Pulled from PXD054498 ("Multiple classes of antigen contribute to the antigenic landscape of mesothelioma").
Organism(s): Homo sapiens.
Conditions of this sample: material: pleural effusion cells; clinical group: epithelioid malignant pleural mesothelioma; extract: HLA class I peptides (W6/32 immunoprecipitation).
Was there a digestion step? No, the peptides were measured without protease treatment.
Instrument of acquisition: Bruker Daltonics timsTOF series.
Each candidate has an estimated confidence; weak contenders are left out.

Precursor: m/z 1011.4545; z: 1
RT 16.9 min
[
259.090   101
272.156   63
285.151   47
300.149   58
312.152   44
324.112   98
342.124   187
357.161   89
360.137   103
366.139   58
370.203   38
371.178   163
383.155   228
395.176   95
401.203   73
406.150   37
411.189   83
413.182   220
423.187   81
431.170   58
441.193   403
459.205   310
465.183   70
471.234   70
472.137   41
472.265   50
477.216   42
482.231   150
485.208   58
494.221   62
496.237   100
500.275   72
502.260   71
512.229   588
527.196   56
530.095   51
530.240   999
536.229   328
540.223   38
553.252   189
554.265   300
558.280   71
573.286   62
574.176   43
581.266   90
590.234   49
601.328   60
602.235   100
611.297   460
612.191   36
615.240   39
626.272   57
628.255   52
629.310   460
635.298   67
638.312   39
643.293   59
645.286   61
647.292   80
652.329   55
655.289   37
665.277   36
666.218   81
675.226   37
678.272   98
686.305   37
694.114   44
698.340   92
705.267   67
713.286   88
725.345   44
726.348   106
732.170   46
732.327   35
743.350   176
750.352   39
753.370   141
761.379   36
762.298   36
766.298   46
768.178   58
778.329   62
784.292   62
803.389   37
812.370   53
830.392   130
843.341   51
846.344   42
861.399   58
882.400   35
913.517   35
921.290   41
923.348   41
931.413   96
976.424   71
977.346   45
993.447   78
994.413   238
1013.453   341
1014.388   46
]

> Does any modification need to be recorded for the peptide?
The answer is no.

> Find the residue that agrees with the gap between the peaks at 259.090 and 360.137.
The gap amounts to 101.047; the matching residue is threonine (T) at residue mass 101.048.

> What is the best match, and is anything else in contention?
EETVAVNSY
Confidence: 99%
Close rivals: none

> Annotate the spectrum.
383.155 → y3 +NSY
553.252 → y5 +AV
652.329 → y6 +V
753.370 → y7 +T
882.400 → y8 +E
259.090 → b2 +EE
360.137 → b3 +T
459.205 → b4 +V
530.240 → b5 +A
629.310 → b6 +V
743.350 → b7 +N
830.392 → b8 +S
536.229 → y5-NH3
635.298 → y6-NH3
441.193 → b4-H2O
512.229 → b5-H2O
611.297 → b6-H2O
725.345 → b7-H2O
812.370 → b8-H2O
993.447 → precursor-H2O
994.413 → precursor-NH3
272.156 → internal TVA
285.151 → internal AVN
401.203 → internal ETVA

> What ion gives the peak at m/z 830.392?
Peak at m/z 830.392, assigned b8: the first 8 residues (EETVAVNS), charge 1+.